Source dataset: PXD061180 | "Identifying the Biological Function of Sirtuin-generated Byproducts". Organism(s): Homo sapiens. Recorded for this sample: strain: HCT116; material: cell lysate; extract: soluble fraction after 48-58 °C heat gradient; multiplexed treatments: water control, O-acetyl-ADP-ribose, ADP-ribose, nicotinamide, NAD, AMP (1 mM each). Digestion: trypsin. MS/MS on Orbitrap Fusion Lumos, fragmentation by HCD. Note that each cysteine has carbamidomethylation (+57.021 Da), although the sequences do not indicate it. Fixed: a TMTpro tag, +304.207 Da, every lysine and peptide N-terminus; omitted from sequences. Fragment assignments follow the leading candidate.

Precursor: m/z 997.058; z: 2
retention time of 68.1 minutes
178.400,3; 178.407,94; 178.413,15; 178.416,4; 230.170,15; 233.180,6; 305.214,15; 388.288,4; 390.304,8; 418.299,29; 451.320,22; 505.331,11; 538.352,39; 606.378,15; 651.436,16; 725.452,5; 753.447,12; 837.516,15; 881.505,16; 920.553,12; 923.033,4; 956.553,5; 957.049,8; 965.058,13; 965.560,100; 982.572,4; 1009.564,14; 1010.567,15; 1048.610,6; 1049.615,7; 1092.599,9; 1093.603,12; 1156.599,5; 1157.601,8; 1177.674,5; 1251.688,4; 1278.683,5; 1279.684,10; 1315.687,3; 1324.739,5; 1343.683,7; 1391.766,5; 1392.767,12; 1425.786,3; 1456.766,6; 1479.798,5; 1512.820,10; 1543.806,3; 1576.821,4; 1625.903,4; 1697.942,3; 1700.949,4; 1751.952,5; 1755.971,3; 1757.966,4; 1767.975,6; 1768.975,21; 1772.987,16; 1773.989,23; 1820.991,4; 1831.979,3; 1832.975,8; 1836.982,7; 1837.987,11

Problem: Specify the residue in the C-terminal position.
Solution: That is lysine (K).

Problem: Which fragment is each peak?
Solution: y1 = 451.320, y2 = 538.352, y3 = 651.436, y4 = 837.516, b1 = 418.299, b2 = 505.331, b3 = 606.378, b4 = 753.447, b5 = 881.505, b6 = 1009.564, b7 = 1156.599, y5-CH4SO = 920.553, y6-CH4SO = 1048.610, b7-CH4SO = 1092.599, b8-CH4SO = 1278.683, b9-CH4SO = 1391.766, a1 = 390.304, a4 = 725.452, precursor-CH4SO++ = 965.058, intact tag = 305.214, b6 13C = 1010.567, y6-CH4SO 13C = 1049.615, b7-CH4SO 13C = 1093.603

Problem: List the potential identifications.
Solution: LSTFQQM[+15.9949]WISK
Confidence: 0.99

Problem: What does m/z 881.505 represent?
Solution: m/z 881.505 = b5; the first 5 residues (LSTFQ), charge 1+.

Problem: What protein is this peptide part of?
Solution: Actin, cytoplasmic 2 (ACTG1, P63261), residues 349 to 359 (shared; other genes: 10).

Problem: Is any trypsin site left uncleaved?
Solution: The peptide contains none.